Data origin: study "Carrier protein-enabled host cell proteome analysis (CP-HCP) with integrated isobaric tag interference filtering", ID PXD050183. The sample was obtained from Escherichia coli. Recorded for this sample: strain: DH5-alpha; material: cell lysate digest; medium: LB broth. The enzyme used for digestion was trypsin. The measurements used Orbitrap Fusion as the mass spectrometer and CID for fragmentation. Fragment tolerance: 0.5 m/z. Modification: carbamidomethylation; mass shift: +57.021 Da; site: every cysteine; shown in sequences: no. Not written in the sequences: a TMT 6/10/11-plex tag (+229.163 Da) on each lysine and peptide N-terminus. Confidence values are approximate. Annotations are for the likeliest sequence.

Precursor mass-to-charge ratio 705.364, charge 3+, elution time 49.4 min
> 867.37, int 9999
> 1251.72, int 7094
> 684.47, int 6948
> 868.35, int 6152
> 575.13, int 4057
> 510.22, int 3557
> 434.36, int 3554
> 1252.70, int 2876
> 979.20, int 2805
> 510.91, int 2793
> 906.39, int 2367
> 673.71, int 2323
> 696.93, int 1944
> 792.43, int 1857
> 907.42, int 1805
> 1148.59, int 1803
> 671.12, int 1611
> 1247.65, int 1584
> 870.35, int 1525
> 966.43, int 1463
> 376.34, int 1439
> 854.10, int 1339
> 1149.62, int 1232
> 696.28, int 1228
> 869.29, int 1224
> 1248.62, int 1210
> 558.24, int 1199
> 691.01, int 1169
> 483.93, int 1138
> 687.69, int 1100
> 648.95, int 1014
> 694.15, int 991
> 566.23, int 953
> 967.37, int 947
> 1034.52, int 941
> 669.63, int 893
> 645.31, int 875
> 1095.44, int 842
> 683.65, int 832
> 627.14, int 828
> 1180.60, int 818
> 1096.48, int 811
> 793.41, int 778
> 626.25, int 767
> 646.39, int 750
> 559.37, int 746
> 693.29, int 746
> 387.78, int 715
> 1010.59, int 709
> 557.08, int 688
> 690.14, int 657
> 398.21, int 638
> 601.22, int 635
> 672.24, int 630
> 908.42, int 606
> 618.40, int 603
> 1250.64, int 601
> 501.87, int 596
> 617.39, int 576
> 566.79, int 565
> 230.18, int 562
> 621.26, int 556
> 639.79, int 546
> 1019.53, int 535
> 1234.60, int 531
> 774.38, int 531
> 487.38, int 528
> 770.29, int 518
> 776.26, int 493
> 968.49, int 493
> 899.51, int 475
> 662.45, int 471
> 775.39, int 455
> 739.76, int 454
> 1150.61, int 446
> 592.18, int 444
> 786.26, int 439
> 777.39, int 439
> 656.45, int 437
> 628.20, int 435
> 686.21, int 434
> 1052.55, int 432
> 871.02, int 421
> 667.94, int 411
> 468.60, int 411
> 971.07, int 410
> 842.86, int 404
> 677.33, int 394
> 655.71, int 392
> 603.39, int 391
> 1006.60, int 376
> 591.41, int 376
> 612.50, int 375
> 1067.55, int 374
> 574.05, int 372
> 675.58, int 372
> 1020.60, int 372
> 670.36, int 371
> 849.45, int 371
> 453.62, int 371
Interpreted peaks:
mz,ion
671.12,y5
770.29,y6
867.37,y7
434.36,y7++
966.43,y8
483.93,y8++
1095.44,y9
842.86,y14++
899.51,y15++
558.24,b3
645.31,b4
792.43,b5
1019.53,b7
510.22,b7++
1148.59,b8
575.13,b8++
1247.65,b9
774.38,b5-H2O
906.39,b6 or b14++
672.24,y5 isotope
793.41,b5 isotope
868.35,y7 isotope
967.37,y8 isotope
1020.60,b7 isotope
1149.62,b8 isotope
1248.62,b9 isotope
Proposed peptide: SLQSFNLEVPVDDHER, firm, 99%
Modified residues: only the fixed ones | Calculated monoisotopic mass: 2113.0643 Da | Bonds covered: 10 of 15 | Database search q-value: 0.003 | From protein: Phosphate acetyltransferase (pta, P0A9M8) | Precursor neutral mass: 2113.070 Da | Peptide ends: one end was not made by the enzyme